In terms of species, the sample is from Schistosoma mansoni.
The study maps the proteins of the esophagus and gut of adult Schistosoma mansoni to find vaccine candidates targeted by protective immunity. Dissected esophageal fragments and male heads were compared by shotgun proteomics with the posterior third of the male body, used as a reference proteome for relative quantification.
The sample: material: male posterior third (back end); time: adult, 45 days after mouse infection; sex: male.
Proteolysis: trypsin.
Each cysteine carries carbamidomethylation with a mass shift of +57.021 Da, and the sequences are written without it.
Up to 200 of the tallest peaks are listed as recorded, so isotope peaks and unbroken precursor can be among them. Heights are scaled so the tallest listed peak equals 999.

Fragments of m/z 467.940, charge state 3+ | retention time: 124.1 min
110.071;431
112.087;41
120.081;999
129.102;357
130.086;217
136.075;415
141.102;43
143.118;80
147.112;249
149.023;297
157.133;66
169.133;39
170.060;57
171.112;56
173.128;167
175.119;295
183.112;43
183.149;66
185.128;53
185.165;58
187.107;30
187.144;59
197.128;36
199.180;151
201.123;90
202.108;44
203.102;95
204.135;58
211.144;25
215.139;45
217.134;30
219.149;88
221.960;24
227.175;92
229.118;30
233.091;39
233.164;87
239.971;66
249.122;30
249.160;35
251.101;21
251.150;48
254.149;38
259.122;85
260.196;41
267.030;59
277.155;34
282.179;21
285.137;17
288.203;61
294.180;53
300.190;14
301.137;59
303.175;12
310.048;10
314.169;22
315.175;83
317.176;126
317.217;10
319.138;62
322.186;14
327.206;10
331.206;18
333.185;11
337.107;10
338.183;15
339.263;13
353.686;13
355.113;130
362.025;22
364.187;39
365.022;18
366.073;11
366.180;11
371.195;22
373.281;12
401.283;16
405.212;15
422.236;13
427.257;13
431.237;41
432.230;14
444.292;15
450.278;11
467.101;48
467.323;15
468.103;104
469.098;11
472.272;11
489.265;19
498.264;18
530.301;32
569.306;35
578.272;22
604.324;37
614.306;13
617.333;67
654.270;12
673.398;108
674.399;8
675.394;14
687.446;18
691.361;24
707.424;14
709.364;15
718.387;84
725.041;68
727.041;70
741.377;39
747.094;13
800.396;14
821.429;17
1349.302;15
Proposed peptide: LSVLSAITSVQQR, 0.90
Modifications: none | Elemental formula: C60H108N18O20 | Intensity explained: 12% | Bonds covered: 8 of 12 | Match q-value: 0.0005 | Taxon: Schistosoma mansoni | Residues the ladder does not order: L1-S2, L4-I7
Peak identities: y1 = 175.119, y2 = 303.175, y3 = 431.237, y4 = 530.301, y5 = 617.333, y6 = 718.387, b2 = 201.123, b3 = 300.190, b2-H2O = 183.112, b3-H2O = 282.179, a2 = 173.128, imm. R-NH3 = 112.087